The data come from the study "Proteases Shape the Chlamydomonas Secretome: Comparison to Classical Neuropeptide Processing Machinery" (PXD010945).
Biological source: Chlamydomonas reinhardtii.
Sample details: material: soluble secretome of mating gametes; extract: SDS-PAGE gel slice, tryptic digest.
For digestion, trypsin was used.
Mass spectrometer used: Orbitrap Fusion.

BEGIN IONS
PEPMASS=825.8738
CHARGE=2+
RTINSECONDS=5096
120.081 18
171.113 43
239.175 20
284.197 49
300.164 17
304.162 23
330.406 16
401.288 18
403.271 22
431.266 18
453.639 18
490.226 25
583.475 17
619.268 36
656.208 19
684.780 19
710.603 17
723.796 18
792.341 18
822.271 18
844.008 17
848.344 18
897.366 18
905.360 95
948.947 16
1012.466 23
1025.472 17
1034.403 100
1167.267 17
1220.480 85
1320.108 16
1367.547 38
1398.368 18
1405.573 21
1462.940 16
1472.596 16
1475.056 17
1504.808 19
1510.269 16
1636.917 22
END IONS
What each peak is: y2 +ER = 304.162; y4 +GE = 490.226; y5 +E = 619.268; y7 +ND = 848.344; y8 +G = 905.360; y9 +E = 1034.403; y10 +W = 1220.480; y11 +F = 1367.547; b2 +VA = 171.113; b3 +I = 284.197; b4 +F = 431.266; a4 = 403.271; imm. F = 120.081
Potential peptides:
- VAIFWEGNDEGEER [firm, 99%]
Mods: none
Theoretical neutral mass: 1649.7322 Da
Share of listed intensity explained: 54%